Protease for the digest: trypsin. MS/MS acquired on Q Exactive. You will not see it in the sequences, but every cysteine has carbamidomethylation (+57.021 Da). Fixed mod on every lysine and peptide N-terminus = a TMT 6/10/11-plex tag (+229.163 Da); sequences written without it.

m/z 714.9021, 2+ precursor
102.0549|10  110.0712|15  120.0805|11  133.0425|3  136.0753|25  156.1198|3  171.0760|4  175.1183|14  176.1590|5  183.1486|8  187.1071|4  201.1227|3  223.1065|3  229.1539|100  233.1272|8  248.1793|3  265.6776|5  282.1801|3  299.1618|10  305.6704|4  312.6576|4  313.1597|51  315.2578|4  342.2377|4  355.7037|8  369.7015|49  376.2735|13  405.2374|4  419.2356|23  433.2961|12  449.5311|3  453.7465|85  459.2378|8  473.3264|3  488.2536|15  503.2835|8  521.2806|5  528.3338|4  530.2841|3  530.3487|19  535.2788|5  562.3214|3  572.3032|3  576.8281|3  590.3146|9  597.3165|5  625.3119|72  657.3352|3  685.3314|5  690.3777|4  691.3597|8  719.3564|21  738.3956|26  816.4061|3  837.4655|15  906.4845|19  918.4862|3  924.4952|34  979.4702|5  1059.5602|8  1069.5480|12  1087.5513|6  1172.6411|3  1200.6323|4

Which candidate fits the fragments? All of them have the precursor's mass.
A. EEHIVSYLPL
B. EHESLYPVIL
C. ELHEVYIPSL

A fits best. Matched b and y ions by option: 10 for A, 1 for B and 3 for C.

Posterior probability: 99%
Marked peaks:
- y2, 229.1539
- b6-18^2+, 453.7465
- b3, 625.3119
- b6, 924.4952
- b4, 738.3956
- imm Y, 136.0753
- b5^2+, 419.2356
- b6-18, 906.4845
- imm H, 110.0712
- b2, 488.2536
- b5, 837.4655
- b7-18, 1069.5480
- imm E, 102.0549
- a7, 1059.5602
- b7, 1087.5513
- b7-18^2+, 535.2788
- a3, 597.3165
- y3, 342.2377
- b8, 1200.6323
- internal VS, 187.1071
- a8, 1172.6411